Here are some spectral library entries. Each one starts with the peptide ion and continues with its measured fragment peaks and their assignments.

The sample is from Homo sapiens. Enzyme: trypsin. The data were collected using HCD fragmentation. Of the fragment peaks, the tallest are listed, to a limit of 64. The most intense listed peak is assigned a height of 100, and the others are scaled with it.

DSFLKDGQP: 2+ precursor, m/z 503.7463
• 101.071 → 4 [imm Q]
• 116.071 → 100 [y1]
• 120.081 → 44 [imm F]
• 129.103 → 15
• 130.050 → 5
• 136.076 → 13
• 167.056 → 3
• 175.072 → 25 [a2]
• 175.119 → 3
• 178.315 → 7
• 199.181 → 20
• 201.124 → 3
• 203.067 → 14 [b2]
• 207.113 → 5 [int(SF-CO)]
• 226.119 → 4 [y2-H2O]
• 227.103 → 4 [y2-NH3]
• 227.176 → 10
• 233.165 → 6 [int(FL-CO)]
• 235.108 → 3 [int(SF)]
• 242.187 → 5 [int(LK)]
• 261.160 → 3 [int(FL)]
• 292.130 → 3
• 299.063 → 9
• 301.115 → 7 [int(DGQ)]
• 304.130 → 5
• 318.178 → 4
• 332.125 → 29 [b3-H2O]
• 341.123 → 4
• 350.136 → 16 [b3]
• 357.214 → 3 [int(LKD)]
• 367.162 → 6
• 376.194 → 3
• 394.173 → 7
• 394.204 → 3 [y7-NH3^2]
• 399.152 → 3 [y4-NH3]
• 412.184 → 11
• 415.038 → 3
• 429.211 → 14 [int(KDGQ)]
• 431.262 → 5
• 463.220 → 7 [b4]
• 489.279 → 6
• 525.268 → 4
• 527.247 → 14 [y5-NH3]
• 542.295 → 15
• 544.274 → 16 [y5]
• 578.331 → 7
• 598.394 → 5
• 599.397 → 6
• 617.338 → 5
• 640.332 → 19 [y6-NH3]
• 657.358 → 15 [y6]
• 665.294 → 4
• 688.331 → 3 [b6-H2O]
• 689.363 → 16
• 706.342 → 7 [b6]
• 749.344 → 4
• 763.367 → 5 [b7]
• 778.378 → 5
• 779.381 → 10
• 780.396 → 34
• 787.400 → 8 [y7-NH3]
• 804.427 → 8 [y7]
• 873.412 → 4 [b8-H2O]
• 891.422 → 18 [b8]
Posterior probability: 0.99

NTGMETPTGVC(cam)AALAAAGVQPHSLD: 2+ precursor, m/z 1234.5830
• 178.311 → 10
• 178.317 → 16
• 186.076 → 11
• 204.087 → 20
• 216.098 → 21 [b2]
• 235.119 → 15 [int(PH)]
• 273.119 → 27 [b3]
• 274.092 → 31
• 292.103 → 8
• 318.112 → 6 [int(GME)]
• 355.198 → 7 [int(PTGV)]
• 366.140 → 8
• 381.250 → 8
• 404.160 → 12 [b4]
• 419.160 → 10 [int(TGME)]
• 471.221 → 17 [y4]
• 515.193 → 13 [b5-H2O]
• 521.085 → 20
• 529.309 → 6
• 533.203 → 16 [b5]
• 550.263 → 9 [y5-H2O]
• 568.274 → 100 [y5]
• 598.230 → 9
• 599.214 → 14
• 616.240 → 29 [b6-H2O]
• 617.225 → 16 [b6-NH3]
• 634.251 → 26 [b6]
• 657.303 → 8
• 657.398 → 12
• 678.322 → 16 [y6-H2O]
• 679.307 → 15 [y6-NH3]
• 696.332 → 30 [y6]
• 756.466 → 12
• 770.388 → 10
• 795.401 → 6 [y7]
• 841.425 → 11
• 852.423 → 50 [y8]
• 912.461 → 7
• 917.961 → 28 [y19^2]
• 923.460 → 43 [y9]
• 968.484 → 10 [y20^2]
• 970.432 → 14 [b10-H2O]
• 971.420 → 10 [b10-NH3]
• 983.495 → 8
• 988.442 → 17 [b10]
• 994.497 → 56 [y10]
• 1065.534 → 56 [y11]
• 1075.543 → 10
• 1178.618 → 35 [y12]
• 1226.081 → 10
• 1249.655 → 28 [y13]
• 1267.648 → 9
• 1320.693 → 19 [y14]
• 1463.701 → 7 [y15-NH3]
• 1474.672 → 7 [b15]
• 1480.723 → 52 [y15]
• 1541.879 → 8
• 1556.925 → 6
• 1579.788 → 10 [y16]
• 1592.311 → 9
• 1634.816 → 9
• 1636.813 → 21 [y17]
• 1834.915 → 72 [y19]
• 1935.962 → 14 [y20]
Posterior probability: 0.99